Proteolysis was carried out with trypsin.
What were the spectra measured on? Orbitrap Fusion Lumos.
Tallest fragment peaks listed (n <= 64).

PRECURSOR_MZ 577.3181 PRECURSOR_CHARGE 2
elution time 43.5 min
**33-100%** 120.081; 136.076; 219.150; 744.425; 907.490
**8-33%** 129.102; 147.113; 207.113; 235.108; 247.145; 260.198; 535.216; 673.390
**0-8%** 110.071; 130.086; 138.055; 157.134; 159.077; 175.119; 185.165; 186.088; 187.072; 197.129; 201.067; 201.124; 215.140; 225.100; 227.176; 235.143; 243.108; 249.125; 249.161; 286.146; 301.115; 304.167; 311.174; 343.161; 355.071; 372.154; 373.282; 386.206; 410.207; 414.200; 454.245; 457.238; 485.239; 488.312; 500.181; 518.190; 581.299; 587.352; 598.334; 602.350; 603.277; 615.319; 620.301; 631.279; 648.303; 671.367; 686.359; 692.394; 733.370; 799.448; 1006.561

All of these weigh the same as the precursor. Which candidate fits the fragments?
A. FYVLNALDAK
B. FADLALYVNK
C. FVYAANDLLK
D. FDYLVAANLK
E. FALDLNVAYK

Answer: C (FVYAANDLLK). Matched b and y ions per candidate: 4 for A, 2 for B, 12 for C, 3 for D and 2 for E.

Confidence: near certain, 99%
Peak assignments: 219.150 [a2], 907.490 [y8], 120.081 [F immonium], 136.076 [Y immonium], 744.425 [y7], 247.145 [b2], 673.390 [y6], 129.102 [y1-H2O], 147.113 [y1], 207.113 [int. YA-CO], 260.198 [y2], 235.108 [int. YA], 372.154 [int. AAND], 301.115 [int. AND], 1006.561 [y9], 414.200 [int. ANDL], 130.086 [y1-NH3], 602.350 [y5], 373.282 [y3], 343.161 [int. NDL], 410.207 [b3], 186.088 [int. AN], 227.176 [int. LL], 454.245 [y8++], 488.312 [y4]